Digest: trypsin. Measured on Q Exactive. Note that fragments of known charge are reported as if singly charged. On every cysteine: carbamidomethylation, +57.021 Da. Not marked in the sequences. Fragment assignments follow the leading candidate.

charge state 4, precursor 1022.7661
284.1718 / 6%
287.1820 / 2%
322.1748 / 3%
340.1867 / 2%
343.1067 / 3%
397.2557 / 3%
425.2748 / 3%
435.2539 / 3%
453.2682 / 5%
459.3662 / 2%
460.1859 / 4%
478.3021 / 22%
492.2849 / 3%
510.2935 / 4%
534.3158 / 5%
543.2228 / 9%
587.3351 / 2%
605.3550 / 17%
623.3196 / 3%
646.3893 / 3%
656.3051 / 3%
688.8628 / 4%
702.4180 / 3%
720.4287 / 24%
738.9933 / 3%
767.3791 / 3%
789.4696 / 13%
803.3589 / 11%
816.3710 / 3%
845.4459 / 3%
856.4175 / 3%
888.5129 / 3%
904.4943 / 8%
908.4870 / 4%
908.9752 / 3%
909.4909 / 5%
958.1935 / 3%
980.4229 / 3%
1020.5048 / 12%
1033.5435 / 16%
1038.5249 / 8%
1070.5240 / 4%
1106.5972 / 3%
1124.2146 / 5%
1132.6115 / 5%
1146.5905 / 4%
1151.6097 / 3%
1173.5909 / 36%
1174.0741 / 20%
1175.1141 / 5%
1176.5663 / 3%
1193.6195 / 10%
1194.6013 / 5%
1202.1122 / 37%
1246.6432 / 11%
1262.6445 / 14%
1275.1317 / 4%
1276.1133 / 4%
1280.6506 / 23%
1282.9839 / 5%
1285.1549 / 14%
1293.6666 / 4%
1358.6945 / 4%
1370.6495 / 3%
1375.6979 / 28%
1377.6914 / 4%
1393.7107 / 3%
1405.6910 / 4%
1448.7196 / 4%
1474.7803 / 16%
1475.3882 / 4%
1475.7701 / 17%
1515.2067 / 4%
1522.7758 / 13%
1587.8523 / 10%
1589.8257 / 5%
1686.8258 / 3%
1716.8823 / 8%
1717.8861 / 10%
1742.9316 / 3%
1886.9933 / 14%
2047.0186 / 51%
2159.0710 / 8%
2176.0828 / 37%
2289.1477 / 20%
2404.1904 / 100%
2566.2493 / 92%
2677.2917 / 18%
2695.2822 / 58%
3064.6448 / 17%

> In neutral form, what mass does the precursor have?
4087.035 Da, i.e. (m/z − 1.00728) × 4.

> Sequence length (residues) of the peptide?
Number of residues: 38.

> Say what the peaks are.
284.1718 [y2]; 397.2557 [y3]; 534.3158 [y4]; 605.3550 [y5]; 789.4696 [y7]; 904.4943 [y8]; 1033.5435 [y9]; 1132.6115 [y10]; 1246.6432 [y11]; 1375.6979 [y12]; 1474.7803 [y13]; 1587.8523 [y14]; 1716.8823 [y15]; 908.4870 [y16^2]; 1886.9933 [y17]; 2047.0186 [y18]; 2176.0828 [y19]; 2289.1477 [y20]; 1173.5909 [y21^2]; 1202.1122 [y22^2]; 2566.2493 [y23]; 2695.2822 [y24]; 340.1867 [b3]; 453.2682 [b4]; 510.2935 [b5]; 720.4287 [b7]; 888.5129 [b9]; 1193.6195 [b12]; 1280.6506 [b13]; 1522.7758 [b15]; 1358.6945 [y12-17]; 2159.0710 [y19-17]; 1275.1317 [y23-17^2]; 2677.2917 [y24-18]; 322.1748 [b3-18]; 435.2539 [b4-18]; 492.2849 [b5-18]; 702.4180 [b7-18]; 1262.6445 [b13-18]; 425.2748 [a4]; 460.1859 [int(GLEC)]; 478.3021 [int(PLGPL)]; 1717.8861 [y15 iso1]

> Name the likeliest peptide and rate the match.
ELPLGPLPASSMSIEYGGLECAVEIVENVEDAIAHIHK
Posterior probability: 0.99